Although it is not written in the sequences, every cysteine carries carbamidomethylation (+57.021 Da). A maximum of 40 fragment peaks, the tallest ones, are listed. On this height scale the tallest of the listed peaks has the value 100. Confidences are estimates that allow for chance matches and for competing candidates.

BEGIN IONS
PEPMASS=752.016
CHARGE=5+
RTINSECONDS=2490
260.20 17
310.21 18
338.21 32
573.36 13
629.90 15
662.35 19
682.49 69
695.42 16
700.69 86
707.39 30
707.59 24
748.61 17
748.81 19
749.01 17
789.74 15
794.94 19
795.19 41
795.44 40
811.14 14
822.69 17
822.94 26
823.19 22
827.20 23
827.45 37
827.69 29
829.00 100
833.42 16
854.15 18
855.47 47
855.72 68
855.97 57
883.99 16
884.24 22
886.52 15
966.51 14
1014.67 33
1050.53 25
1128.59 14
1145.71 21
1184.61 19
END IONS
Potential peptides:
  (pyro)-QIILEKEETEELKRFDDPGLMLMGFKPLVLLK, 90%
PTMs: cyclisation to pyroglutamate on the N-terminus
Intensity explained: 54%
Measured neutral mass: 3755.044 Da
Order not shown by the fragments: Q1-I3, L4-E8, T9-E10, L12-D16, P18-L20, G24-K26, P27-V29, L31-K32
Assignments:
260.20,y2
310.21,a3
338.21,b3
573.36,y10 2+
629.90,y11 2+
662.35,b16 3+
682.49,y6
695.42,y12 2+
700.69,b17 3+
748.61,precursor-NH3 5+
748.81,precursor-NH3 5+ 13C
749.01,precursor-NH3 5+ 13C2
789.74,b20 3+
811.14,y21 3+
829.00,y15 2+
833.42,b21 3+
854.15,y22 3+
886.52,y16 2+
966.51,b8
1014.67,y9
1050.53,b17 2+
1128.59,b29 3+
1145.71,y10

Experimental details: Sample species: Homo sapiens. Sample details: strain: HEK293T; material: cells; treatment: MAGED2 R446C bait; genotype: MAGED2 R446C. Digestion: trypsin. MS/MS fragmentation: HCD.